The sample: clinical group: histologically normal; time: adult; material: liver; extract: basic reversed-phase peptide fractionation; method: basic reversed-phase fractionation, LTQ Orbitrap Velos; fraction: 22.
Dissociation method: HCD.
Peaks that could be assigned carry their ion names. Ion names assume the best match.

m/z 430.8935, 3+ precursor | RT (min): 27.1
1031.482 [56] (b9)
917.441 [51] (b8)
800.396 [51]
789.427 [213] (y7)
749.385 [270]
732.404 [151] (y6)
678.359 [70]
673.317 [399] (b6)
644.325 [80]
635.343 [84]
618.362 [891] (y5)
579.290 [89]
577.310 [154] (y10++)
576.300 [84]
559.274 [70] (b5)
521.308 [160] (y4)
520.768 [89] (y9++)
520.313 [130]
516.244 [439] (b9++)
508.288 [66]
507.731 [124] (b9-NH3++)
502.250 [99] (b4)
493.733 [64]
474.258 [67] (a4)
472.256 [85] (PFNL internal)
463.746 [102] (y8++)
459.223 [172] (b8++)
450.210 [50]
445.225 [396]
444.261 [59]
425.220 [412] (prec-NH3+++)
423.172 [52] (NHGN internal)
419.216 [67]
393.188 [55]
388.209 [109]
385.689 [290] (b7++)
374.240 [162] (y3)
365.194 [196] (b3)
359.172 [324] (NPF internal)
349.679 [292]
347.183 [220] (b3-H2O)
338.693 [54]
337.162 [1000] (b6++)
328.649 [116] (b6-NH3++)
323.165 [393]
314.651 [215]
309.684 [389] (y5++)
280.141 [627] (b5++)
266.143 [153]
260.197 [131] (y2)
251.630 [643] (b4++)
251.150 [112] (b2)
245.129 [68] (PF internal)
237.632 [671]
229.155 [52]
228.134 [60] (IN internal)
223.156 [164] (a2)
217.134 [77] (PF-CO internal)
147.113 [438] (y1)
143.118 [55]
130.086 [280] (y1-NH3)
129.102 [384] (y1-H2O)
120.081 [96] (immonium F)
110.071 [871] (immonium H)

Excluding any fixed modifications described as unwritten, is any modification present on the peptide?
No.

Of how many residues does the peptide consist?
A total of 11 residues.

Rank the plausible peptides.
1. HINHGNPFNLK (99%)

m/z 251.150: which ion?
That's b2 at m/z 251.150, in other words the first 2 residues (HI), charge 1+.